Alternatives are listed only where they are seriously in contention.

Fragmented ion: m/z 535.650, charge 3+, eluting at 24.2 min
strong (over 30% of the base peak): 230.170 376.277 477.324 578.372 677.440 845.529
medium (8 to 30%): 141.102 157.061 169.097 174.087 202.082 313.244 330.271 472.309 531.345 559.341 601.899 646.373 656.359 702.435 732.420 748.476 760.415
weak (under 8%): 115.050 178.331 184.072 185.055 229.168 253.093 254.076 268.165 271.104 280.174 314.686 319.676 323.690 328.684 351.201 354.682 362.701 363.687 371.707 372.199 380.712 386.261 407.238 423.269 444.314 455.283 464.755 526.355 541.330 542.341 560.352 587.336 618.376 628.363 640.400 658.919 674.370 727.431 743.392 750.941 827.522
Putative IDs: {"NSSNK[TMT6plex]PAVTTK[TMT6plex]": "99%"}
PTMs: a TMT 6/10/11-plex tag on K5 and a TMT 6/10/11-plex tag on K11
Elemental formula: C63[13C]8H123N17[15N]2O22
Monoisotopic mass: 1603.9299 Da
Intensity explained: 81%
Bond coverage: 9 of 10
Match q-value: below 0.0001
Species: Homo sapiens
Precursor neutral mass: 1603.928 Da
Annotation:
mz,ion
376.277,y1
477.324,y2
578.372,y3
677.440,y4
748.476,y5
845.529,y6
423.269,y6(2+)
601.899,y7(2+)
658.919,y8(2+)
702.435,y9(2+)
202.082,b2
760.415,b5
380.712,b5(2+)
464.755,b7(2+)
827.522,y6-H2O
184.072,b2-H2O
185.055,b2-NH3
271.104,b3-H2O
743.392,b5-NH3
371.707,b5-H2O(2+)
372.199,b5-NH3(2+)
174.087,a2
732.420,a5
141.102,internal PA-CO
169.097,internal PA
268.165,internal PAV
444.314,internal NK[TMT6plex]-CO
472.309,internal NK[TMT6plex]
526.355,internal K[TMT6plex]PA
541.330,internal SNK[TMT6plex]-H2O
559.341,internal SNK[TMT6plex]
640.400,internal NK[TMT6plex]PA
646.373,internal SSNK[TMT6plex]
230.170,whole tag

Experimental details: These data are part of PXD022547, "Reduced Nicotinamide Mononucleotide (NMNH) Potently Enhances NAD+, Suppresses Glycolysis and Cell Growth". Species sampled: Homo sapiens. Recorded for this sample: material: cultured cells. The digesting enzyme was trypsin. Spectra were acquired by HCD fragmentation; the instrument was Orbitrap Fusion Lumos.